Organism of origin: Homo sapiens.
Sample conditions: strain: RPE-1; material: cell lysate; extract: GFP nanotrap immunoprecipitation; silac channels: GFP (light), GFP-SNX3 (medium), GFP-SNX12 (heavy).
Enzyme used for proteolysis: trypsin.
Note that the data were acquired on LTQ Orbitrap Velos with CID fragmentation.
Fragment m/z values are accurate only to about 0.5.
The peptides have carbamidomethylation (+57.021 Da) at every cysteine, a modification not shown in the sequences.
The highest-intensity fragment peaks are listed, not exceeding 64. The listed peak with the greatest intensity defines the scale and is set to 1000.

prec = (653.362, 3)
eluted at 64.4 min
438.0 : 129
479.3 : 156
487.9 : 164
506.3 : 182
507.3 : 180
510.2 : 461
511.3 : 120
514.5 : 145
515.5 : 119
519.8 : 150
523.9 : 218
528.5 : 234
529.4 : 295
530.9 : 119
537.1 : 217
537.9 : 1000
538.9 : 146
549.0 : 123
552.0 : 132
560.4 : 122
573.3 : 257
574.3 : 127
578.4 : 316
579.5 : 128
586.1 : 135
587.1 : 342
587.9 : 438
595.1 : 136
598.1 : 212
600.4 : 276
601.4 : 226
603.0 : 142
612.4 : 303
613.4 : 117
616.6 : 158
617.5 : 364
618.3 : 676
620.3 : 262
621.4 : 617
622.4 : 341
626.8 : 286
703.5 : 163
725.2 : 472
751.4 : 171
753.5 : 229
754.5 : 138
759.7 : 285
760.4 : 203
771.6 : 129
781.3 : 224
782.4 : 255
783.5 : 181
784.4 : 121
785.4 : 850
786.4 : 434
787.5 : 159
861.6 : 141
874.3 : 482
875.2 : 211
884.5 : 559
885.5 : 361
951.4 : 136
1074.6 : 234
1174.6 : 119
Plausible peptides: {"VK(+8.01)HEVSGETVVFQGGALGK(+8.01)": 0.99}
Mods: a heavy SILAC label on K2 and a heavy SILAC label on K19 | Molecular formula: C74[13C]12H140N20[15N]4O27 | Backbone bonds with an ion: 5 of 18 | Order not shown by the fragments: V1-V10, F12-Q13, A16-K19
Matched peaks: 537.9 -> b10++, 785.4 -> y8, 884.5 -> y9, 874.3 -> b17++ or b8, 725.2 -> b13++, 510.2 -> y6, 786.4 -> y8 isotope, 885.5 -> y9 isotope, 587.1 -> b11++, 578.4 -> b11-H2O++, 620.3 -> y7-H2O or y18+++, 573.3 -> a5, 782.4 -> b15++, 1074.6 -> b10, 753.5 -> b14++, 479.3 -> b9-H2O++, 511.3 -> y6 isotope